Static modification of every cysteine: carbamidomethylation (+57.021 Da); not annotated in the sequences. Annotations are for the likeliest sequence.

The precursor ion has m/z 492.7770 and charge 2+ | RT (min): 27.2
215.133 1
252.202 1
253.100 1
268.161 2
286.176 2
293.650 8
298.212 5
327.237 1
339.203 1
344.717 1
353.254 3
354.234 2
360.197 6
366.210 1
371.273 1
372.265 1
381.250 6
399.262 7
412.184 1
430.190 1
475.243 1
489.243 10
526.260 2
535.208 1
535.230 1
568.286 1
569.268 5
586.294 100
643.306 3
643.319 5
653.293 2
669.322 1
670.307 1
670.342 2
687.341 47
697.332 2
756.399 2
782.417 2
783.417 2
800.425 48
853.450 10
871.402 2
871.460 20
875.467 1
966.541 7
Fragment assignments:
687.341  y(7)
800.425  y(8)
298.212  b(3)
669.322  y(7)-H2O
670.307  y(7)-NH3
782.417  y(8)-H2O
783.417  y(8)-H2O iso1
Possible identities:
1. AIIVPDGGSR (tentative, 55%)

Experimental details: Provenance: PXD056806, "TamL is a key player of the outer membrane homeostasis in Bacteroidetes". The origin of the sample is Flavobacterium johnsoniae. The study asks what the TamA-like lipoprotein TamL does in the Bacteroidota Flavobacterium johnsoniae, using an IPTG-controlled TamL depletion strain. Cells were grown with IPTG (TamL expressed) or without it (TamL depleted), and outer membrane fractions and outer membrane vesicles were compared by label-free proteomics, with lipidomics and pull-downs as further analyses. Experimental condition: medium: CYE medium. Proteins were digested with trypsin. What were the spectra measured on? timsTOF Pro.